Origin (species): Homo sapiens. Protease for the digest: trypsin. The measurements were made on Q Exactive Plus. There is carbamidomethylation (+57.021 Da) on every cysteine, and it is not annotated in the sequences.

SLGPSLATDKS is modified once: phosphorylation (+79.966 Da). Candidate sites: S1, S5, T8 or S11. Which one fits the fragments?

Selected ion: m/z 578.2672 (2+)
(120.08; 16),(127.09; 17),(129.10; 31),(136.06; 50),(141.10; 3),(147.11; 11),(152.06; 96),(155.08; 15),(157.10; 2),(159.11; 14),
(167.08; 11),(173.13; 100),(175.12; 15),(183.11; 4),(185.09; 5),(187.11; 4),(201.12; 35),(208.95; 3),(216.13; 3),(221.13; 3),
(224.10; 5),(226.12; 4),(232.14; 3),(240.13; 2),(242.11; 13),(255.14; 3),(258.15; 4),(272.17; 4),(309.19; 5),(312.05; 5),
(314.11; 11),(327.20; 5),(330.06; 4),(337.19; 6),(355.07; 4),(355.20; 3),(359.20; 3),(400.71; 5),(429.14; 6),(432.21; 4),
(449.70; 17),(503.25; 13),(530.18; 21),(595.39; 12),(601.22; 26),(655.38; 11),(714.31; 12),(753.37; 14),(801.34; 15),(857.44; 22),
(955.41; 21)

Agreement with y2+ at 314.11 and y3+ at 429.14 is found for S11 but not for T8. The observation of y4+ at 530.18, y5+ at 601.22 and y6+ at 714.31 is consistent with S11 and inconsistent with S5. Compatible with b2+ at 201.12, y4+ at 530.18 and y5+ at 601.22: S11. Not compatible: S1. Result: site S11, SLGPSLATDKS[+79.9663].

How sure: very strong, 99%
Explained peaks:
- internal-GP-CO, 127.09
- internal-GP, 155.08
- internal-PS-CO, 157.10
- internal-PS-H2O, 167.08
- a2+, 173.13
- b2-H2O+, 183.11
- internal-PS, 185.09
- b2+, 201.12
- y2-H3PO4+, 216.13
- internal-GPS-H2O, 224.10
- b3-H2O+, 240.13
- internal-GPS, 242.11
- b3+, 258.15
- y2+, 314.11
- a4+, 327.20
- b4-H2O+, 337.19
- b4+, 355.20
- y8-H3PO4++, 400.71
- y3+, 429.14
- y4-H3PO4+, 432.21
- y8++, 449.70
- y5-H3PO4+, 503.25
- y4+, 530.18
- y5+, 601.22
- y6+, 714.31
- y7+, 801.34
- y9-H3PO4+, 857.44
- y9+, 955.41